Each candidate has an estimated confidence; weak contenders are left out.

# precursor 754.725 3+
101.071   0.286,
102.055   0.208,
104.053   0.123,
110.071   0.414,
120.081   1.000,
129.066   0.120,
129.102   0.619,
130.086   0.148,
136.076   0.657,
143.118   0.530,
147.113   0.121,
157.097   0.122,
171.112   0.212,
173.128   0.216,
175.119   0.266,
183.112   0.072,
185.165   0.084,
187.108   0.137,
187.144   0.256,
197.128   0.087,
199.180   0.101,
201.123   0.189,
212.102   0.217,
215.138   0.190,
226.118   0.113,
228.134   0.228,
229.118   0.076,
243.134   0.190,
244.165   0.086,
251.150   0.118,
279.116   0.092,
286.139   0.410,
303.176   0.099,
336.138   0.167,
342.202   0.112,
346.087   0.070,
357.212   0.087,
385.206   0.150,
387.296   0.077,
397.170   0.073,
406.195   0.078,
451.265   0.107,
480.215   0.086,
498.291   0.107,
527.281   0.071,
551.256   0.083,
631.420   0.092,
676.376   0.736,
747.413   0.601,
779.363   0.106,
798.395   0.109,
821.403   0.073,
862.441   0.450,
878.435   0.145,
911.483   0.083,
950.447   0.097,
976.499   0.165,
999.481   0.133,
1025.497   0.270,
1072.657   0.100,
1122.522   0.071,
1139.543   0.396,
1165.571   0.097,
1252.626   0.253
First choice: GIDVQGVELVINYDAPQYLR (confident)
Modified residues: none; Explained intensity: 59%; Bond coverage: 13 of 19; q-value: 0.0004; Protein: ATP-dependent RNA helicase DDX51 (Ddx51, Q6P9R1); Protein positions: 541-560; Measured neutral mass: 2261.153 Da
Explained peaks:
y1 175.119
y3 451.265
y5 676.376
y6 747.413
y7 862.441
y8 1025.497
y9 1139.543
y10 1252.626
b2 171.112
b3 286.139
b4 385.206
b8 798.395
b9 911.483
y9-17 1122.522
a2 143.118
a4 357.212
GV-28 internal 129.102
GV internal 157.097
ID-28 internal 201.123
EL-28 internal 215.138
PQ internal 226.118
VQ internal 228.134
ID internal 229.118
EL internal 243.134
VEL internal 342.202
imm Q 101.071
imm E 102.055
imm Y 136.076

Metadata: Sampled organism(s): Mus musculus. Recorded for this sample: strain: Fh1fl/fl cell line; material: cells; genotype: wild type (Fh1 floxed); time: 48 hours culture; extract: RIME immunoprecipitation, on-bead tryptic digest. Proteins were cut into peptides with trypsin. MS instrument: Q Exactive HF | fragmentation: HCD.